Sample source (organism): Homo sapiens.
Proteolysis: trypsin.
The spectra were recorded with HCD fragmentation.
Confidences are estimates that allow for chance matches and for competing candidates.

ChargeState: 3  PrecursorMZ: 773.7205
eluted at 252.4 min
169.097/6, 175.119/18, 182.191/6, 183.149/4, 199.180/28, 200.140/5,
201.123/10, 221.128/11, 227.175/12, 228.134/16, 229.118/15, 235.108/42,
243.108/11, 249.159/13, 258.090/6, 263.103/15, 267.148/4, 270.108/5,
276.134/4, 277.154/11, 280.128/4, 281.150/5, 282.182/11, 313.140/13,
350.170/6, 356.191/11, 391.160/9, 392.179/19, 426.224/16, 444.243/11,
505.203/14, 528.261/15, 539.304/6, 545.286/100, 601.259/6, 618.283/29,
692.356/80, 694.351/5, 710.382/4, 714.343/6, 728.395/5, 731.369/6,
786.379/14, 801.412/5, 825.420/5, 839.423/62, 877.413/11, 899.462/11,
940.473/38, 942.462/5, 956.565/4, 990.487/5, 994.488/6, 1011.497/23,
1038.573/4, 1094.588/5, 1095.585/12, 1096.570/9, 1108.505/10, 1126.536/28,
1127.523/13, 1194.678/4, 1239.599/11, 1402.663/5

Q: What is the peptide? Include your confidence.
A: DFQNLLSVYLDATFFPC[Carbamidomethyl]LR (99%)

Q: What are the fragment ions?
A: 175.119 y1, 545.286 y4, 692.356 y5, 839.423 y6, 940.473 y7, 1011.497 y8, 1126.536 y9, 1239.599 y10, 1402.663 y11, 263.103 b2, 391.160 b3, 505.203 b4, 618.283 b5, 731.369 b6, 528.261 y4-NH3, 994.488 y8-NH3, 1108.505 y9-H2O, 786.379 y13-NH3^2+, 601.259 b5-NH3, 714.343 b6-NH3, 899.462 b8-H2O, 235.108 a2, 199.180 internal LL-CO, 200.140 internal NL-CO, 201.123 internal LS, 227.175 internal LL, 228.134 internal NL, 229.118 internal LD, 243.108 internal QN, 249.159 internal YL-CO, 258.090 internal PC[Carbamidomethyl], 276.134 internal FQ, 277.154 internal YL, 350.170 internal SVY, 356.191 internal QNL, 392.179 internal YLD

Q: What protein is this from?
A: Presequence protease, mitochondrial (PITRM1, Q5JRX3), residues 155 to 173.

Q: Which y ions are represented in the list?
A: y1, y4, y5, y6, y7, y8, y9, y10 and y11.